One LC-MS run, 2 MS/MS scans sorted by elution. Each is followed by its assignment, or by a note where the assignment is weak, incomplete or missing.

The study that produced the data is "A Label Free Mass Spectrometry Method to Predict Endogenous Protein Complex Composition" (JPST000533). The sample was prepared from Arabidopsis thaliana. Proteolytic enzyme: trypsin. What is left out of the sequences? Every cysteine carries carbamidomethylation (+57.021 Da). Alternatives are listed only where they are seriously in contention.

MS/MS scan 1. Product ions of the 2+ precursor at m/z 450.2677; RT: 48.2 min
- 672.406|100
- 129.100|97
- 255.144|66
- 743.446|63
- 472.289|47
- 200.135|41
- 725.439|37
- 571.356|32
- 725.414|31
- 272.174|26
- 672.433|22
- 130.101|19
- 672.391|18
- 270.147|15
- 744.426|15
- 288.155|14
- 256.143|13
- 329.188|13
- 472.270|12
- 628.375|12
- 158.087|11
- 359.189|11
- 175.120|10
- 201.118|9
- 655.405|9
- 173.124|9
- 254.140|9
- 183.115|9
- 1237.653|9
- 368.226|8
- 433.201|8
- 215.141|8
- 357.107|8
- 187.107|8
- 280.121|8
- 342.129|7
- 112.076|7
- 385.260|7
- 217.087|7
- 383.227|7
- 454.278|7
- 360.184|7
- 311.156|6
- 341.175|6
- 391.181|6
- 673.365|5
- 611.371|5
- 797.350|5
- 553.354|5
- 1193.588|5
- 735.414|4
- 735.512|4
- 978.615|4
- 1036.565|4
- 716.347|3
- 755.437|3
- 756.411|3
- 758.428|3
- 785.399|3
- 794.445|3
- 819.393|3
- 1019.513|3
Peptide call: no peptide assigned

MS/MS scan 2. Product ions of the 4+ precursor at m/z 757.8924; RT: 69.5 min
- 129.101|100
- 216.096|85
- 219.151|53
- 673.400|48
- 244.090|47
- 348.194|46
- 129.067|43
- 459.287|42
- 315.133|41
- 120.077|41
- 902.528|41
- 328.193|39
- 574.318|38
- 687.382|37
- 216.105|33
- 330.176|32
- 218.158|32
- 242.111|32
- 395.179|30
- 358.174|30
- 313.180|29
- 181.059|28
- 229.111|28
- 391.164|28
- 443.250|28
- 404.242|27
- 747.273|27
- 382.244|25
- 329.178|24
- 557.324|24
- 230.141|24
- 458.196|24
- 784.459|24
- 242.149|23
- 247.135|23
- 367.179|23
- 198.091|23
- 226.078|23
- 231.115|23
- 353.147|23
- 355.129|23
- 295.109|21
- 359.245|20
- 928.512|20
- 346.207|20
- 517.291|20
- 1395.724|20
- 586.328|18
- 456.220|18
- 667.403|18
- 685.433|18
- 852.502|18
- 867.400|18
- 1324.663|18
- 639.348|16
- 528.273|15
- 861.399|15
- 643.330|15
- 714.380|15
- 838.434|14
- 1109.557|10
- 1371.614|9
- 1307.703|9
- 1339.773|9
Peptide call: unidentified